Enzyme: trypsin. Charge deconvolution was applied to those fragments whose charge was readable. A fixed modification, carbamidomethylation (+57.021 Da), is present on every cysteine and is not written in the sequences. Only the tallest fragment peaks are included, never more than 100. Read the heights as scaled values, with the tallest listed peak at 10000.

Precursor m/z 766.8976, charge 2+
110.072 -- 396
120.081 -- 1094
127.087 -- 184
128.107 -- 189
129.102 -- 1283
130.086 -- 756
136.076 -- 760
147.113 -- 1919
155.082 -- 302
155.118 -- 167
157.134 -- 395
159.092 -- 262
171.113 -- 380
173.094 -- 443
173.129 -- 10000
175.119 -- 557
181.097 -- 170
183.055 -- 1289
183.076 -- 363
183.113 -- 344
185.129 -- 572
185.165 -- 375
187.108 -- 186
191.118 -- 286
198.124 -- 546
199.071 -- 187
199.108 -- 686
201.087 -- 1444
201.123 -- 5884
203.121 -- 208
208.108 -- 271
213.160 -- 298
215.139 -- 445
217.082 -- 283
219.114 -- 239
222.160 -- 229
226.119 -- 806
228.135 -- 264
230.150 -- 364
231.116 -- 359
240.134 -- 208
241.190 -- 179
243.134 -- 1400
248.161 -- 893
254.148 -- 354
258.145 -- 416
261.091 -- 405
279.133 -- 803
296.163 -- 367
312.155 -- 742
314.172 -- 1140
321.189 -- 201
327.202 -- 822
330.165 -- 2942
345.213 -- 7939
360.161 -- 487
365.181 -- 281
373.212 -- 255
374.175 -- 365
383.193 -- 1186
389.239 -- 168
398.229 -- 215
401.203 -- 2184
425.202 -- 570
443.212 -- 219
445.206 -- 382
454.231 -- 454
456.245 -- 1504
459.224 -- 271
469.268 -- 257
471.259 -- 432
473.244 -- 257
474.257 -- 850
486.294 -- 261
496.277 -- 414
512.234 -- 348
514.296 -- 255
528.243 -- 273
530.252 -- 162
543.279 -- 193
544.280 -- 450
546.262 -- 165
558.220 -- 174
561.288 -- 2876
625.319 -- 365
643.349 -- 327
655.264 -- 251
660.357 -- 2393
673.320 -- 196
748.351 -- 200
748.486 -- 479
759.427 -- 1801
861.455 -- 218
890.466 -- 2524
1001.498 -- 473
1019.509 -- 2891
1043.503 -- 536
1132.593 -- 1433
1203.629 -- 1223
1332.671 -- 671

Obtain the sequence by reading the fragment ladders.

Converting the precursor at m/z 766.8976 (2+) to neutral mass gives 1531.781 Da.

y series, C-terminal residue first, counted from water plus a proton (19.018):
y1 147.113: +128.095 = K
y2 248.161: +101.048 = T
y3 345.213: +97.052 = P
y4 474.257: +129.044 = E
y5 561.288: +87.031 = S
y6 660.357: +99.069 = V
y7 759.427: +99.070 = V
y8 890.466: +131.039 = M
y9 1019.509: +129.043 = E
y10 1132.593: +113.084 = L/I
y11 1203.629: +71.036 = A
y12 1332.671: +129.042 = E
MH+ exceeds the last y ion by 200.12, corresponding to possibly L/I + S, or T + V (order not shown)

b ladder as read from the N-terminus, with a proton (1.007) as the base:
b2 201.123: +200.116 = possibly L/I + S, or T + V (order not shown)
b3 330.165: +129.042 = E
b4 401.203: +71.038 = A

That gives [gap 200.116]EALEMVVSEPTK; these steps do not settle the rest. I and L are not distinguished.

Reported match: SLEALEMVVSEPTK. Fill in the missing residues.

SL accounts for the 200.116 gap (calc. 200.116).
The peptide's calculated mass is 1531.780 Da.

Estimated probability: 99%
Peak labels:
a2 173.129
y3 345.213
b2 201.123
b3 330.165
y9 1019.509
y5 561.288
y8 890.466
y6 660.357
b4 401.203
y1 147.113
y7 759.427
y4-H2O 456.245
int. EA 201.087
y10 1132.593
int. LE 243.134
y1-H2O 129.102
y11 1203.629
b4-H2O 383.193
int. LEA 314.172
y2 248.161
y4 474.257
y3-H2O 327.202
y1-NH3 130.086
b3-H2O 312.155
int. PT 199.108
y12 1332.671
int. AL 185.129
int. EMV 360.161
y9-H2O 1001.498
int. LE-CO 215.139
b5-H2O 496.277
int. EM 261.091
int. AL-CO 157.134
int. PT-CO 171.113
int. LEA-H2O 296.163
int. LEM 374.175
b6-H2O 625.319
y2-H2O 230.150
int. EA-H2O 183.076
int. MV 231.116
b2-H2O 183.113
int. SE 217.082
int. EMVV 459.224
int. LEMV 473.244
int. EALE 443.212
int. MV-CO 203.121
y5-H2O 543.279
int. SE-H2O 199.071
int. VS 187.108
int. PT-H2O 181.097